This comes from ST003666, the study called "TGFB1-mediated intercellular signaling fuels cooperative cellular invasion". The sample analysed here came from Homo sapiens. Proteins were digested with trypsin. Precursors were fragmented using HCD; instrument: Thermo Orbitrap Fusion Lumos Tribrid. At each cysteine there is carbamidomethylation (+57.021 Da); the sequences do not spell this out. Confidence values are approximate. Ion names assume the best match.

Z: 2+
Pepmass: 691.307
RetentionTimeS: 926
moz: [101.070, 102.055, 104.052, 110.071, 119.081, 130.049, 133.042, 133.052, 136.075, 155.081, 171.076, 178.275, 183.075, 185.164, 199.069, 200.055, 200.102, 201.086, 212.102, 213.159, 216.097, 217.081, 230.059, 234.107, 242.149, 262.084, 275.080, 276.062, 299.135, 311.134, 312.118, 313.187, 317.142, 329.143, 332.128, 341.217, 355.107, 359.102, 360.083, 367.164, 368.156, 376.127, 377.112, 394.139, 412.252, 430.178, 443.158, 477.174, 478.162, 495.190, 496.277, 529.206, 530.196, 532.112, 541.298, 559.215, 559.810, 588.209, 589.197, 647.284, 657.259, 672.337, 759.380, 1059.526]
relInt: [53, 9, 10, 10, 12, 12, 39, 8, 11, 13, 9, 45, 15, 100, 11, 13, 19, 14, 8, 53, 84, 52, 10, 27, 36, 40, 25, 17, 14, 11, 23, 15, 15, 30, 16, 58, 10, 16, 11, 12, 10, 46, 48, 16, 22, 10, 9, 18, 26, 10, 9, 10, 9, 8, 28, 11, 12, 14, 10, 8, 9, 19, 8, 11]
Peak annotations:
* 101.070 = Imm-Q
* 102.055 = y1-18
* 104.052 = Imm-M
* 133.042 = Imm-C(cam)
* 183.075 = int(AE-18)
* 185.164 = a2
* 200.102 = int(QA)
* 201.086 = int(AE)
* 213.159 = b2
* 216.097 = y2-18
* 217.081 = y2-17
* 234.107 = y2
* 242.149 = int(LQ)
* 262.084 = int(TC)
* 275.080 = int(CN)
* 299.135 = int(SQT-18)
* 311.134 = int(QAE-18)
* 313.187 = int(LQA)
* 317.142 = int(SQT)
* 329.143 = int(QAE)
* 332.128 = int(AEM)
* 341.217 = b3
* 376.127 = y3-18
* 377.112 = y3-17
* 394.139 = y3
* 412.252 = b4
* 477.174 = y4-18
* 478.162 = y4-17
* 495.190 = y4
* 541.298 = b5
* 672.337 = b6
* 759.380 = b7
Interpretation: VLQAEMSQTCNT (99%)
Modifications: only the fixed ones
Molecular formula: C54H92N16O22S2
Calculated mass: 1380.6014 Da
Species: Homo sapiens
Cleavage: one end was not made by the enzyme
Order not shown by the fragments: V1-L2, N11-T12